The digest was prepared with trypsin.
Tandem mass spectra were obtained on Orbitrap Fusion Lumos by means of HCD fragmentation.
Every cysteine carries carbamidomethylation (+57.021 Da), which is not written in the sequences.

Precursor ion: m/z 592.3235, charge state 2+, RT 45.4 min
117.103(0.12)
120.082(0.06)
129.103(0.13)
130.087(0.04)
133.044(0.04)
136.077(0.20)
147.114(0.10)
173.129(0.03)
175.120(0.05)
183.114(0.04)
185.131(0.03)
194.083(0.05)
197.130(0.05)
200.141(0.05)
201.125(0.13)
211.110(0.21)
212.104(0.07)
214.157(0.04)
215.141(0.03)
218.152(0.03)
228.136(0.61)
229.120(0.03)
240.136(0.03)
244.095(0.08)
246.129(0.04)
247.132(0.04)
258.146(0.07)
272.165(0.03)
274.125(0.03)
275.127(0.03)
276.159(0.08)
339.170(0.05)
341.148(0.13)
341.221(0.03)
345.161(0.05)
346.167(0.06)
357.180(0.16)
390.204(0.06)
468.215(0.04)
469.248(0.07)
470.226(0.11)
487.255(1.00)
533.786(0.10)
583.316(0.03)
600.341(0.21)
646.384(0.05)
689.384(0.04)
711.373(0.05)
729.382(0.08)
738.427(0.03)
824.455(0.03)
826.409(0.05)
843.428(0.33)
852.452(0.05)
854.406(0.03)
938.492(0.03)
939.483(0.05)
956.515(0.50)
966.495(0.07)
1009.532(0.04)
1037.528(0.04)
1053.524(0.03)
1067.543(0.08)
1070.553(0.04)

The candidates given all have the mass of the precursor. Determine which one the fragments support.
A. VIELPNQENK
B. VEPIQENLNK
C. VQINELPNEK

Answer: C (VQINELPNEK). b and y ions matched to peaks: 3 for A, 3 for B and 11 for C.

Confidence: 99%
Peak assignments:
  147.11 y1
  276.16 y2
  390.20 y3
  487.26 y4
  600.34 y5
  729.38 y6
  843.43 y7
  956.52 y8
  228.14 b2
  341.22 b3
  1037.53 b9
  129.10 y1-H2O
  130.09 y1-NH3
  258.15 y2-H2O
  469.25 y4-H2O
  470.23 y4-NH3
  711.37 y6-H2O
  826.41 y7-NH3
  939.48 y8-NH3
  1067.54 y9-NH3
  533.79 y9-H2O²⁺
  211.11 b2-NH3
  200.14 a2
  583.32 prec-H2O²⁺
  212.10 internal-PN
  244.10 internal-NE
  339.17 internal-INE-H2O
  341.15 internal-PNE
  357.18 internal-INE